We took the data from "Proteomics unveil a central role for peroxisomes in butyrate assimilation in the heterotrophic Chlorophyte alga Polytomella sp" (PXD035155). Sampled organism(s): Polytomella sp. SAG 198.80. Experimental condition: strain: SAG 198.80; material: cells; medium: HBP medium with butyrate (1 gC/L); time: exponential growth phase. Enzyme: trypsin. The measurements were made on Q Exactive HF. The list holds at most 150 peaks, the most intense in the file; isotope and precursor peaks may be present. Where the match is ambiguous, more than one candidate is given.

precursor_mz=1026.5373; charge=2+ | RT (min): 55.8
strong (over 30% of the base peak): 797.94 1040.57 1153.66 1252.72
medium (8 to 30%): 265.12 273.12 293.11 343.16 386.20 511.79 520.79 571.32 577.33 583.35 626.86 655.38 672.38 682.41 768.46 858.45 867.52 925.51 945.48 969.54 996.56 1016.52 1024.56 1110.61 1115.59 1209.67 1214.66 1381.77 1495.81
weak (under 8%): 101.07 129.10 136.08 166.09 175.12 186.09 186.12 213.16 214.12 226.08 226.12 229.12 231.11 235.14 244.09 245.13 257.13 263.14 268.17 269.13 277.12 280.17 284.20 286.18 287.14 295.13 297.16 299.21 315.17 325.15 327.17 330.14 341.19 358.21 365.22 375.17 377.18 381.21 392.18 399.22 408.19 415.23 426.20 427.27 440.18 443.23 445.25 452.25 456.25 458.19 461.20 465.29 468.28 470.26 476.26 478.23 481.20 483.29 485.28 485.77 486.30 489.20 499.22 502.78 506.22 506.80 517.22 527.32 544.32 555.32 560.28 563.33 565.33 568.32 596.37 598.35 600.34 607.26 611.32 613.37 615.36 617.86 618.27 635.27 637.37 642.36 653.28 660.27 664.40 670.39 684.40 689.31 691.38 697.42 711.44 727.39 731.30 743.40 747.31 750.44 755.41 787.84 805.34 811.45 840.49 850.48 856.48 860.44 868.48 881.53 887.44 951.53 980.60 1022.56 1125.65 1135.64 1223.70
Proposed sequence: SGQIGKPSITALVENVYEF [firm]
Modifications: none
Calculated monoisotopic mass: 2051.0575 Da
Share of listed intensity explained: 59%
Bond coverage: 14 of 18
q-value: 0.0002
Observed mass: 2051.060 Da
Residues whose order the peaks leave open: S1-Q3, P7-I9
Annotated peaks: Q immonium at 101.07, Y immonium at 136.08, y_1 at 166.09, int. GQ at 186.09, int. GK at 186.12, int. LV at 213.16, int. NV at 214.12, int. EN-H2O at 226.08, int. VE at 229.12, int. VY-CO at 235.14, int. EN at 244.09, a_3 at 245.13, int. VY at 263.14, int. YE-CO at 265.12, int. ITA-H2O at 268.17, b_3 at 273.12, y_2-H2O at 277.12, int. ALV at 284.20, int. ITA at 286.18, int. YE at 293.11, y_2 at 295.13, int. IGK at 299.21, int. VEN-H2O at 325.15, int. VEN at 343.16, a_4 at 358.21, int. NVY at 377.18, b_4 at 386.20, int. VYE at 392.18, int. PSIT at 399.22, a_5 at 415.23, b_5-NH3 at 426.20, int. QIGK at 427.27, y_3-H2O at 440.18, b_5 at 443.23, int. LVEN at 456.25, y_3 at 458.19, int. PSITA at 470.26, b_10-H2O^2 at 476.26, int. ENVY at 506.22, b_11-H2O^2 at 511.79, b_11^2 at 520.79, b_12-H2O^2 at 568.32, b_6 at 571.32, b_12^2 at 577.33, int. PSITAL at 583.35, b_13-H2O^2 at 617.86, b_13^2 at 626.86, b_14^2 at 691.38, b_16^2 at 797.94, b_9-H2O at 850.48, b_9 at 868.48, b_10-H2O at 951.53, b_10 at 969.54, b_11-H2O at 1022.56, b_11 at 1040.57, b_12-H2O at 1135.64, b_12 at 1153.66, b_13 at 1252.72, b_14 at 1381.77, b_15 at 1495.81